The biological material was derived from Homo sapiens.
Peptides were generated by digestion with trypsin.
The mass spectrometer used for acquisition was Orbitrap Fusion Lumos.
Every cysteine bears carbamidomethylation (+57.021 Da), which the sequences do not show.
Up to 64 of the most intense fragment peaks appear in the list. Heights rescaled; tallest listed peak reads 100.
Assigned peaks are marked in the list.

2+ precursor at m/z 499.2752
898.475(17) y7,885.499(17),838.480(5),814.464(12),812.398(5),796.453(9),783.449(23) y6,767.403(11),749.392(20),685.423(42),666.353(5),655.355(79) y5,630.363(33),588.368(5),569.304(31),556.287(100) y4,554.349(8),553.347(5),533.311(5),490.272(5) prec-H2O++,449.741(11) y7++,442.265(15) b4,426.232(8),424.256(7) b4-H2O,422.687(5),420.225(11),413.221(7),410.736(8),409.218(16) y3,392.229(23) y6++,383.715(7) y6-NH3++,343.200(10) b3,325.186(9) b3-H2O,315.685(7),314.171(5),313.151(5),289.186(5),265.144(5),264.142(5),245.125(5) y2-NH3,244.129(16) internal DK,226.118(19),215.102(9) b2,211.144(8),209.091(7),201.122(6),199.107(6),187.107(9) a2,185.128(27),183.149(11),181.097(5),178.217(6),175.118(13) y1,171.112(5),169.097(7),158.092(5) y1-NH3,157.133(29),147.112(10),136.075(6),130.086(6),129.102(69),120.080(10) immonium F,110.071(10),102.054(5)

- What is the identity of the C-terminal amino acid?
  It is arginine (R).

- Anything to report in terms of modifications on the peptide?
  No, none.

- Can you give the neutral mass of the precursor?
  The calculation (m/z − 1.00728) × 2 returns 996.536 Da.

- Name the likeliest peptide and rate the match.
  VDKVFFSR
How sure: confident

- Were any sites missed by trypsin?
  The peptide has 1, after K3.

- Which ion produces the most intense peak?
  m/z 556.287 is labelled y4, which refers to the last 4 residues (FFSR), charge 1+.

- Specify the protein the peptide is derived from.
  ATP-binding cassette sub-family D member 3 (ABCD3, P28288), residues 59 to 66.